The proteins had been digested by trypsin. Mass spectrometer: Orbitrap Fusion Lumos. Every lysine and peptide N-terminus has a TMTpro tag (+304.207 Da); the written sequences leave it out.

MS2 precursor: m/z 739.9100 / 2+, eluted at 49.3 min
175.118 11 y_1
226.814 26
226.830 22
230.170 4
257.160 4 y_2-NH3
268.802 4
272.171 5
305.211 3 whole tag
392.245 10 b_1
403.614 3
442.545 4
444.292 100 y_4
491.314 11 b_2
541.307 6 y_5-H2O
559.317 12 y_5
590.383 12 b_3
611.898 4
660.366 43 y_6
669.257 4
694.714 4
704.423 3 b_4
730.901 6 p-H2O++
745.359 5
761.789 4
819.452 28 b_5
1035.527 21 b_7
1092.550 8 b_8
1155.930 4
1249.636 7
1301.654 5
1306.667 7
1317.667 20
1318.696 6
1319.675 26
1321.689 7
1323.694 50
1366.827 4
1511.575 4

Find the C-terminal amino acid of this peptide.
Arginine, R.

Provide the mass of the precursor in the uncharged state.
Neutral mass = 2 × (m/z − 1.00728) = 1477.805 Da.

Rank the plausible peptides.
SVVNDTDGIVR (99%)

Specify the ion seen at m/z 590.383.
Assignment for m/z 590.383: b_3, i.e. the first 3 residues (SVV), charge 1+.